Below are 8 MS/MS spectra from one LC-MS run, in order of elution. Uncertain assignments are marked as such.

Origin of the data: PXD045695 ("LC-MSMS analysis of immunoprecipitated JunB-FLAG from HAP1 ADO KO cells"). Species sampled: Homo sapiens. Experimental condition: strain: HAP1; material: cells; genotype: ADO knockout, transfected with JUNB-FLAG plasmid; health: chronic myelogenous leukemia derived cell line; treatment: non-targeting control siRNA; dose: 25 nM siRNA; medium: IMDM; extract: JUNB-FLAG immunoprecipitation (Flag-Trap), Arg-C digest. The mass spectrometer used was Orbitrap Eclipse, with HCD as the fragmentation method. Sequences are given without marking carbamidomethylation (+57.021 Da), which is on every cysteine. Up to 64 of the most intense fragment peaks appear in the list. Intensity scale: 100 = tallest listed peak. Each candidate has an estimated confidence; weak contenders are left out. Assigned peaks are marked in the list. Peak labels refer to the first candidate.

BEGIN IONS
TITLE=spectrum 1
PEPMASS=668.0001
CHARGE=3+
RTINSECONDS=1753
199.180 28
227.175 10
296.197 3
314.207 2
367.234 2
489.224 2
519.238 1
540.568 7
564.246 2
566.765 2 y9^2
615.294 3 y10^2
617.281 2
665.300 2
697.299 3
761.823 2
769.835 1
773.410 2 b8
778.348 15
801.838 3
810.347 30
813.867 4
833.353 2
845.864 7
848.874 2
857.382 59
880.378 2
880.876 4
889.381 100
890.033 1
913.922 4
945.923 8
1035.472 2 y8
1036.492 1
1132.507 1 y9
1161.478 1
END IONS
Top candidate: SQSSKAAIPPPVYEEQDR
How sure: 50%

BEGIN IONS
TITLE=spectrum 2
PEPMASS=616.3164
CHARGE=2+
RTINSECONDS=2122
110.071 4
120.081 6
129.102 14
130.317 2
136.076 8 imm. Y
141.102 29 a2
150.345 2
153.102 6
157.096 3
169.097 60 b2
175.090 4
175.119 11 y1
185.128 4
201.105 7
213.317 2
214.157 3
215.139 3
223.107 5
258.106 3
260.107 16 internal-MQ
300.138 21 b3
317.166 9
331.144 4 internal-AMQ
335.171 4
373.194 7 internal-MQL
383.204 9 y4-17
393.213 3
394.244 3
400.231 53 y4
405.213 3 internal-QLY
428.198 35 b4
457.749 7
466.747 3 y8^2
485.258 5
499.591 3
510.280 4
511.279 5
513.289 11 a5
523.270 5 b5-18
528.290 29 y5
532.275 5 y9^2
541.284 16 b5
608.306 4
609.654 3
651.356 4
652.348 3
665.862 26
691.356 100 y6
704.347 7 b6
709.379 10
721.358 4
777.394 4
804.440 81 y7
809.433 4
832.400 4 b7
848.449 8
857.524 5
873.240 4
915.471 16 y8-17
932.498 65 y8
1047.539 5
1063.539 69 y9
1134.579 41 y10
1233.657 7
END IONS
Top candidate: PAMQLYQPGAR
How sure: 99%
Mods: none | Molecular formula: C54H86N16O15S | Precursor error: +0.3 ppm | Explained intensity: 78% | Protein: Regulator of nonsense transcripts 3B (UPF3B, Q9BZI7) | Order not shown by the fragments: P8-A10

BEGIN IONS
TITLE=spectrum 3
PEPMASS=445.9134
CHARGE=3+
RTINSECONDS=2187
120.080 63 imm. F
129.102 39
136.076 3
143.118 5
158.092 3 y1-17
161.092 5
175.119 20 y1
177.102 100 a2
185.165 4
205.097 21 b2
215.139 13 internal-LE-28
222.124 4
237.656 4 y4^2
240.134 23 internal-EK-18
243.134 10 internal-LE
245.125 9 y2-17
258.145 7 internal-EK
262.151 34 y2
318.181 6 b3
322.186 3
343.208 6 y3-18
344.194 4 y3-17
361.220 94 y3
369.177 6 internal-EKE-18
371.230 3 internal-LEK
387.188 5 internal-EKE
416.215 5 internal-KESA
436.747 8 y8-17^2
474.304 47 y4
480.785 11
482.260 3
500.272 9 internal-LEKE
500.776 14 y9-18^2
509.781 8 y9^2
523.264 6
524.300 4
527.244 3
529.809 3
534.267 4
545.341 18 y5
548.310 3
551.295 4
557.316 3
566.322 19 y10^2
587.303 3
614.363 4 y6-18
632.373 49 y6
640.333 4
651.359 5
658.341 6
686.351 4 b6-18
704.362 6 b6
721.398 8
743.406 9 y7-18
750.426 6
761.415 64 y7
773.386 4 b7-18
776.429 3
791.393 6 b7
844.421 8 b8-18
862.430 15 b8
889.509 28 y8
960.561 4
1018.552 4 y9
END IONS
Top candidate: GFLEKESAIVSR
How sure: 99%
Mods: none | Molecular formula: C59H98N16O19 | Precursor error: -0.8 ppm | Explained intensity: 84% | Protein: Nitric oxide synthase-interacting protein (NOSIP, Q9Y314) | Order not shown by the fragments: G1-F2

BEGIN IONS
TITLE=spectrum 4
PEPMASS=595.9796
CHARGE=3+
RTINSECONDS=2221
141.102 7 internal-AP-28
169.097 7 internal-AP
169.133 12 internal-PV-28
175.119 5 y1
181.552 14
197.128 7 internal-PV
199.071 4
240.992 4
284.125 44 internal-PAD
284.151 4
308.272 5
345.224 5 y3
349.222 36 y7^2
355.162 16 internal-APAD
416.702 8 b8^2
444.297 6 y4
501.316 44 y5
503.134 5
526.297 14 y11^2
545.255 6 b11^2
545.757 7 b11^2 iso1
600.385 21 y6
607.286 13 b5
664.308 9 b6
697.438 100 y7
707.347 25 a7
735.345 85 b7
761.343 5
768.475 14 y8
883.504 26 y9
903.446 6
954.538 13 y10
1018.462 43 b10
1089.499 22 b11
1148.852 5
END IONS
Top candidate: YRATDGAPADAPVGVLGR
How sure: 99%
Mods: none | Molecular formula: C77H124N24O25 | Precursor error: +0.0 ppm | Explained intensity: 92% | Protein: Protein Shroom2 (SHROOM2, Q13796) | Order not shown by the fragments: Y1-D5, L16-G17

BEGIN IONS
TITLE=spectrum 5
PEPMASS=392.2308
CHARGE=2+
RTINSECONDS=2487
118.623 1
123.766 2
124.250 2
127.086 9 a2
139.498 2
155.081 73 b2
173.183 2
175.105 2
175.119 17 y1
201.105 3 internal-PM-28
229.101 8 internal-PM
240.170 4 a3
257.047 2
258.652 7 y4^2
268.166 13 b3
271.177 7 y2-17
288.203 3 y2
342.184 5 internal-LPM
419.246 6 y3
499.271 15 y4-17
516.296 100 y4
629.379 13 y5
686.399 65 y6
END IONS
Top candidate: PGLPMLR
How sure: 99%
Mods: none | Molecular formula: C35H62N10O8S | Precursor error: -0.3 ppm | Explained intensity: 97% | Protein: G patch domain-containing protein 11 (GPATCH11, Q8N954) | Order not shown by the fragments: none

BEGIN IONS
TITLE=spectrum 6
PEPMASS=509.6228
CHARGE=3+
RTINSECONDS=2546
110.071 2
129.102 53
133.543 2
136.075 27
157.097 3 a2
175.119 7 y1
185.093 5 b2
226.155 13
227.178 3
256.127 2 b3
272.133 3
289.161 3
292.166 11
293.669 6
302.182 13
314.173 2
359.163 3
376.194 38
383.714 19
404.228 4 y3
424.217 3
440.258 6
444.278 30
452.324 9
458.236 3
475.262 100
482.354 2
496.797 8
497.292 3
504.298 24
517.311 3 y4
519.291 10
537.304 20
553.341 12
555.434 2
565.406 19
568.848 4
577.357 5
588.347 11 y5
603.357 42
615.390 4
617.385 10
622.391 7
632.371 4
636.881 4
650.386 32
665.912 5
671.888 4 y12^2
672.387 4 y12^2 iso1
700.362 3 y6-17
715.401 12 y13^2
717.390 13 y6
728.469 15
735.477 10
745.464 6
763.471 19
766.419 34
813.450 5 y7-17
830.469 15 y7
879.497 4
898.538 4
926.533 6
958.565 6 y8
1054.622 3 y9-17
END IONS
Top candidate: PSAAELKLEALTQR
How sure: 90%
Mods: none | Molecular formula: C66H115N19O22 | Precursor error: +0.1 ppm | Explained intensity: 13% | Protein: LIM domain-containing protein 1 (LIMD1, Q9UGP4) | Order not shown by the fragments: A4-L6, T12-Q13

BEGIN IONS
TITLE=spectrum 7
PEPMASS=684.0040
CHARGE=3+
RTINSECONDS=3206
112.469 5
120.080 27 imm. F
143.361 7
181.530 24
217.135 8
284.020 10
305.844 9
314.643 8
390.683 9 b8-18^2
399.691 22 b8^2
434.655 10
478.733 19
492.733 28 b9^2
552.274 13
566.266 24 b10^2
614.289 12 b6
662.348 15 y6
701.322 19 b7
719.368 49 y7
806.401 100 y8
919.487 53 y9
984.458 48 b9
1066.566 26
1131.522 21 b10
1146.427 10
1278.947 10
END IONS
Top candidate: PGRTSDSPWFLSGSETLGR
How sure: 90%
Mods: none | Molecular formula: C89H136N26O30 | Precursor error: -0.7 ppm | Explained intensity: 73% | Protein: E3 ubiquitin-protein ligase UBR5 (UBR5, O95071) | Order not shown by the fragments: P1-D6, S14-R19

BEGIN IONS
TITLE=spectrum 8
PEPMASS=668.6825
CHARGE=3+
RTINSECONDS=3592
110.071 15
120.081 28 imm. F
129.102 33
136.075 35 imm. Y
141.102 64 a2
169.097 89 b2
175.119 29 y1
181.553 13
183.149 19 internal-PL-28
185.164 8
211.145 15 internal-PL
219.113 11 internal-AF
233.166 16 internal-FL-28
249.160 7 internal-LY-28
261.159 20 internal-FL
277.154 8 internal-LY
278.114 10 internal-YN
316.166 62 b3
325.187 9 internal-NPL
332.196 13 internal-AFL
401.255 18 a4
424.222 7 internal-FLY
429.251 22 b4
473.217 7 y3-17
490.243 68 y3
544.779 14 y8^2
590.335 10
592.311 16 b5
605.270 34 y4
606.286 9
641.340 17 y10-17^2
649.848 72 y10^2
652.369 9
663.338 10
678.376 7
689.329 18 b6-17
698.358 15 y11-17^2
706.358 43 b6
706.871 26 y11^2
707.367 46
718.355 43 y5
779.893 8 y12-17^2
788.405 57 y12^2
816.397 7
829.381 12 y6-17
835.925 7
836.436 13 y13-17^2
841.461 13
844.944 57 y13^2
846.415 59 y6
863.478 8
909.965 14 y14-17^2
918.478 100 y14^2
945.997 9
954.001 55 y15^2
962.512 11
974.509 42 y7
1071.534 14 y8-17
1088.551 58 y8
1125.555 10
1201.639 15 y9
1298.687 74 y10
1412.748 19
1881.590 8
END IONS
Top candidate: PAFLYNPLNKQIDWER
How sure: 99%
Mods: none | Molecular formula: C94H138N24O25 | Precursor error: -0.4 ppm | Explained intensity: 85% | Protein: UPF0690 protein C1orf52 (C1orf52, Q8N6N3) | Order not shown by the fragments: W14-E15